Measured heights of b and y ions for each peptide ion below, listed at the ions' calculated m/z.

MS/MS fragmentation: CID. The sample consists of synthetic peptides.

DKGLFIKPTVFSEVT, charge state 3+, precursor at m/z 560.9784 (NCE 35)
219.134 -- 1 y2+
550.329 -- 1 b10++
623.863 -- 3 b11++
667.379 -- 2 b12++
674.387 -- 5 b6+
731.901 -- 50 b13++
781.435 -- 100 b14++
782.393 -- 19 y7+

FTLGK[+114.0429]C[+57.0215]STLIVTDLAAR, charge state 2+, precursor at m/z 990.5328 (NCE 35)
317.193 -- 5 y3+
419.229 -- 1 b4+
430.277 -- 33 y4+
536.822 -- 3 y10++
545.304 -- 16 y5+
618.326 -- 1 b10++
646.352 -- 67 y6+
660.353 -- 4 y12++
661.367 -- 28 b5+
667.860 -- 2 b11++
718.384 -- 1 b12++
745.420 -- 100 y7+
775.898 -- 2 b13++
781.422 -- 19 y13++
809.933 -- 32 y14++
821.397 -- 18 b6+
832.440 -- 2 b14++
858.504 -- 69 y8+
866.475 -- 34 y15++
903.477 -- 2 b16++
908.429 -- 16 b7+
916.999 -- 9 y16++
971.588 -- 27 y9+
1009.477 -- 7 b8+
1072.636 -- 23 y10+
1122.561 -- 26 b9+
1159.668 -- 45 y11+
1235.645 -- 38 b10+
1319.699 -- 79 y12+
1334.714 -- 27 b11+
1435.761 -- 6 b12+
1550.788 -- 8 b13+
1561.837 -- 4 y13+
1618.858 -- 6 y14+
1663.872 -- 5 b14+
1734.909 -- 6 b15+
1805.947 -- 5 b16+

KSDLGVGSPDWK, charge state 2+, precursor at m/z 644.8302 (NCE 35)
331.161 -- 5 b3+
333.192 -- 52 y2+
444.245 -- 3 b4+
501.267 -- 1 b5+
545.272 -- 10 y4+
600.335 -- 11 b6+
632.304 -- 4 y5+
657.357 -- 2 b7+
689.325 -- 20 y6+
744.389 -- 8 b8+
788.394 -- 4 y7+
845.415 -- 17 y8+
956.468 -- 100 b10+
958.499 -- 12 y9+
1073.526 -- 6 y10+
1142.548 -- 9 b11+
1160.558 -- 17 y11+

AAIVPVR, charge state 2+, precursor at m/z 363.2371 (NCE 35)
143.081 -- 19 b2+
175.119 -- 10 y1+
256.166 -- 35 b3+
292.200 -- 86 y5++
327.719 -- 18 y6++
355.234 -- 75 b4+
371.240 -- 100 y3+
452.287 -- 2 b5+
470.309 -- 80 y4+
583.393 -- 70 y5+
654.430 -- 1 y6+

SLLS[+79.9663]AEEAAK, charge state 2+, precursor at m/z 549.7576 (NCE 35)
201.123 -- 31 b2+
218.150 -- 5 y2+
274.140 -- 1 y5++
289.187 -- 12 y3+
314.207 -- 16 b3+
393.157 -- 2 y7++
418.230 -- 17 y4+
449.700 -- 100 y8++
481.206 -- 4 b4+
506.242 -- 12 y9++
618.309 -- 11 y6+
681.286 -- 6 b6+
785.308 -- 59 y7+
810.328 -- 3 b7+
881.365 -- 4 b8+
898.392 -- 57 y8+
952.402 -- 7 b9+

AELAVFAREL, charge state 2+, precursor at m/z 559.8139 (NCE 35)
201.087 -- 16 b2+
261.145 -- 10 y2+
314.171 -- 15 b3+
367.713 -- 1 y6++
385.208 -- 25 b4+
403.232 -- 2 y7++
417.246 -- 26 y3+
429.745 -- 10 b8++
459.774 -- 22 y8++
484.277 -- 67 b5+
488.283 -- 39 y4+
494.267 -- 100 b9++
524.295 -- 9 y9++
631.345 -- 23 b6+
635.351 -- 83 y5+
702.382 -- 25 b7+
734.420 -- 41 y6+
805.457 -- 19 y7+
858.483 -- 33 b8+
918.541 -- 15 y8+
987.526 -- 29 b9+

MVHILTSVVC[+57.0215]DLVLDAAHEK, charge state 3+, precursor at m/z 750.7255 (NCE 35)
276.155 -- 7 y2+
348.199 -- 3 b6++
368.175 -- 36 b3+
392.203 -- 3 y7++
413.214 -- 10 y3+
441.249 -- 6 b8++
481.259 -- 20 b4+
484.251 -- 10 y4+
490.784 -- 6 b9++
498.280 -- 4 y9++
555.289 -- 23 y5+
570.799 -- 6 b10++
594.343 -- 16 b5+
628.312 -- 33 b11++
635.808 -- 11 y11++
670.315 -- 49 y6+
684.854 -- 33 b12++
695.391 -- 16 b6+
734.389 -- 13 b13++
734.877 -- 13 y13++
778.393 -- 20 y14++
782.423 -- 6 b7+
783.400 -- 69 y7+
828.917 -- 46 y15++
848.444 -- 4 b15++
881.491 -- 7 b8+
882.468 -- 40 y8+
883.963 -- 20 b16++
885.459 -- 100 y16++
919.481 -- 3 b17++
942.001 -- 74 y17++
980.560 -- 11 b9+
988.011 -- 9 b18++
995.552 -- 11 y9+
1010.530 -- 30 y18++
1052.532 -- 9 b19++
1060.064 -- 1 y19++
1110.579 -- 13 y10+
1140.590 -- 3 b10+
1255.617 -- 9 b11+
1270.610 -- 10 y11+
1368.701 -- 3 b12+
1369.678 -- 6 y12+

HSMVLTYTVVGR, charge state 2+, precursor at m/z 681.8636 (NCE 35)
225.098 -- 25 b2+
232.140 -- 3 y2+
331.209 -- 6 y3+
356.139 -- 11 b3+
430.277 -- 8 y4+
455.207 -- 35 b4+
504.298 -- 1 y9++
516.763 -- 9 b9++
531.325 -- 17 y5+
568.291 -- 25 b5+
669.339 -- 7 b6+
694.388 -- 26 y6+
795.436 -- 63 y7+
832.402 -- 8 b7+
908.520 -- 100 y8+
933.450 -- 5 b8+
1007.588 -- 57 y9+
1032.518 -- 3 b9+
1131.587 -- 8 b10+
1138.629 -- 89 y10+
1188.608 -- 2 b11+
1225.661 -- 48 y11+